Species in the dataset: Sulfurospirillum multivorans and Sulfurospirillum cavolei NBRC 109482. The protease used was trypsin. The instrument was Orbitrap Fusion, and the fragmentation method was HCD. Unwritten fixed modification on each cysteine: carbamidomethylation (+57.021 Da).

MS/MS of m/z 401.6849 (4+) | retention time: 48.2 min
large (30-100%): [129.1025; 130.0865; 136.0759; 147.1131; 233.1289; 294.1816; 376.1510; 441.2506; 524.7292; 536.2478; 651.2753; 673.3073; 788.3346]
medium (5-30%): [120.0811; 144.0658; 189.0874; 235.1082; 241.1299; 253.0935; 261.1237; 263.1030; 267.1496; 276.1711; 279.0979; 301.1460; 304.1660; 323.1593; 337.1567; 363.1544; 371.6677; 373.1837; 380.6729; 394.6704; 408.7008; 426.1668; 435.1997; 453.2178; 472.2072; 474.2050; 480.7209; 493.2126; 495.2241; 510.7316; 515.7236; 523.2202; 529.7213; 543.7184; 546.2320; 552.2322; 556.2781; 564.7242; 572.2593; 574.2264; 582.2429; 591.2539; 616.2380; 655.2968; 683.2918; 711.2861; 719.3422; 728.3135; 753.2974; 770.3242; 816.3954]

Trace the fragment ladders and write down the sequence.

Precursor at m/z 401.6849 and 4+, hence neutral mass 1602.710 Da.

y ladder, starting at 19.018 for water plus a proton, read from the C-terminus:
y1 147.1131: +128.0953 = K
y2 294.1816: +147.0685 = F
y3 441.2506: +147.0690 = F
y4 556.2781: +115.0275 = D
y5 719.3422: +163.0641 = Y
y6 816.3954: +97.0532 = P
Between the last y ion and the whole peptide (MH+): 787.32 = a gap that this step does not resolve

b ladder as read from the N-terminus, with a proton (1.007) as the base:
b(n) 373.1837: +372.1764 = tentatively W + W
b(n) 536.2478: +163.0641 = Y
b(n) 651.2753: +115.0275 = D
b(n) 788.3346: +137.0593 = H

Putting the steps together: [gap 372.1764]YDHPYDFFK. This is not a full sequence.

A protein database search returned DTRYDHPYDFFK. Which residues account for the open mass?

DTR weighs 372.176, for the gap of 372.1764.
Whole peptide: calculated 1602.710 Da, measured 1602.710.

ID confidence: confident
Fragment assignments: 120.0811 [immonium F], 129.1025 [y1-H2O], 130.0865 [y1-NH3], 136.0759 [immonium Y], 147.1131 [y1], 189.0874 [a2], 233.1289 [int(PY-CO)], 235.1082 [int(DF-CO)], 253.0935 [int(DH)], 261.1237 [int(PY)], 263.1030 [int(DF)], 276.1711 [y2-H2O], 279.0979 [int(YD)], 294.1816 [y2], 373.1837 [b3], 376.1510 [int(PYD)], 394.6704 [b6++], 408.7008 [y6++], 426.1668 [int(YDF)], 435.1997 [int(RYD)], 441.2506 [y3], 515.7236 [b8-H2O++], 523.2202 [int(PYDF)], 524.7292 [b8++], 536.2478 [b4], 556.2781 [y4], 572.2593 [int(RYDH)], 582.2429 [b9++], 651.2753 [b5], 719.3422 [y5], 770.3242 [b6-H2O], 788.3346 [b6], 816.3954 [y6]